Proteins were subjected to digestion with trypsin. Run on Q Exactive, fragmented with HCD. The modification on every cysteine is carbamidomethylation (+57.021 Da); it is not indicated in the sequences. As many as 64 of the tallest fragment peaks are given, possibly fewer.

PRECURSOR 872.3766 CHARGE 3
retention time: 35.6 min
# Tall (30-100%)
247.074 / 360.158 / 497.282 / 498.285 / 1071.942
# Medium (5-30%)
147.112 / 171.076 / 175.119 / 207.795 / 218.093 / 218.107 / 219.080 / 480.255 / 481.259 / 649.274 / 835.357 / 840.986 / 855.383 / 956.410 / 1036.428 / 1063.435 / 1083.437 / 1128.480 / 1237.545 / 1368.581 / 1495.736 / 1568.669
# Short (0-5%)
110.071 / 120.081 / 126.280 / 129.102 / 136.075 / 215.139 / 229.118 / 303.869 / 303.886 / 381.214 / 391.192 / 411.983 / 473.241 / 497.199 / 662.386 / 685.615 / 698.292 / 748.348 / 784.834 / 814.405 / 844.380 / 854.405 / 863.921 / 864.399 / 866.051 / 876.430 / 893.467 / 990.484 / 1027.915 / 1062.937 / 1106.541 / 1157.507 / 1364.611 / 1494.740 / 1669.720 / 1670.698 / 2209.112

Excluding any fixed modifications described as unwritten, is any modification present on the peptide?
No, none.

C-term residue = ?
Arginine, written R.

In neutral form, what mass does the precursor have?
Mass (neutral) 2614.108 Da, computed as (m/z − 1.00728) × 3.

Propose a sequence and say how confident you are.
DMLIACNQTAEMSCNKVEESER (confidence 99%)

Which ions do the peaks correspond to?
175.12 (y1) | 219.08 (a2) | 229.12 (internal VE) | 247.07 (b2) | 360.16 (b3) | 391.19 (y3) | 473.24 (b4) | 649.27 (y5) | 748.35 (y6) | 784.83 (y13^2) | 835.36 (y14^2) | 876.43 (y7) | 956.41 (y16^2) | 990.48 (y8) | 1027.92 (y17-17^2) | 1036.43 (y17^2) | 1062.94 (y18-18^2) | 1063.44 (y18-17^2) | 1071.94 (y18^2) | 1128.48 (y19^2) | 1237.55 (y10) | 1368.58 (y11) | 1568.67 (y13) | 1669.72 (y14)

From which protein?
Microtubule-actin cross-linking factor 1, isoforms 1/2/3/4/5 (MACF1, Q9UPN3), residues 2797 to 2818.

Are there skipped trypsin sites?
1, located after K16.

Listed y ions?
y1, y3, y5, y6, y7, y8, y10, y11, y13, y14, y16, y17, y18 and y19.